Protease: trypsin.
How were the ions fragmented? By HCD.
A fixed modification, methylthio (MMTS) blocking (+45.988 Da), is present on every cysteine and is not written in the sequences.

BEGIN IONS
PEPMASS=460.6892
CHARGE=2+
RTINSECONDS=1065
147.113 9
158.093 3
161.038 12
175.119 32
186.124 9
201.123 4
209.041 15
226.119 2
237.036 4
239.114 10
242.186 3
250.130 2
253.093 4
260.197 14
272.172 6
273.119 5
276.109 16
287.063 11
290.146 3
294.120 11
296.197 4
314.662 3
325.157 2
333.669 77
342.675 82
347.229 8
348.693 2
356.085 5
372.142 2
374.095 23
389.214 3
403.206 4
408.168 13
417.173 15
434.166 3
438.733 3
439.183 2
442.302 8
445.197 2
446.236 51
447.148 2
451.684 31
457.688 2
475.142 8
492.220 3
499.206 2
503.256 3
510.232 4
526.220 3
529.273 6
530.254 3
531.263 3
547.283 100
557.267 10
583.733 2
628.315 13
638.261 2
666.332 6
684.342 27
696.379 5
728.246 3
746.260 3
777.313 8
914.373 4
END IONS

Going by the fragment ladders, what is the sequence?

The precursor, m/z 460.6892 with charge state 2+, has neutral mass 919.364 Da.

y ladder, read from the C-terminal end, beginning with water plus a proton (19.018):
y1 175.119: +156.101 = R
y2 290.146: +115.027 = D
y3 389.214: +99.068 = V
y4 446.236: +57.022 = G
y5 547.283: +101.047 = T
y6 684.342: +137.059 = H
MH+ minus the last y ion: 236.03 = a mass that would fit C(+45.99) + S

b series, read from the N-terminus, beginning at a proton (1.007):
b2 237.036: +236.029 = a mass that would fit C(+45.99) + S
b3 374.095: +137.059 = H
b4 475.142: +101.047 = T
b ion 746.260: +271.118 = a mass that would fit D + R
Subtracting water and the last b ion from MH+: 156.10 = R

From these steps alone: [236.029 Da]HTGVDR.

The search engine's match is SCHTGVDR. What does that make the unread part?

SC(mmts) weighs 236.029, for the gap of 236.029.
Total: 919.364 Da calculated, 919.364 Da from the precursor.

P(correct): 99%
Peak assignments: y1 = 175.119; y2 = 290.146; y3 = 389.214; y4 = 446.236; y5 = 547.283; y6 = 684.342; y6²⁺ = 342.675; y7²⁺ = 417.173; b2 = 237.036; b3 = 374.095; b4 = 475.142; b7 = 746.260; y1-NH3 = 158.093; y2-NH3 = 273.119; y5-H2O = 529.273; y5-NH3 = 530.254; y6-H2O = 666.332; y6-H2O²⁺ = 333.669; y7-H2O²⁺ = 408.168; b3-H2O = 356.085; b7-H2O = 728.246; a2 = 209.041; a4 = 447.148; precursor-H2O²⁺ = 451.684; internal-HT = 239.114; internal-CH = 287.063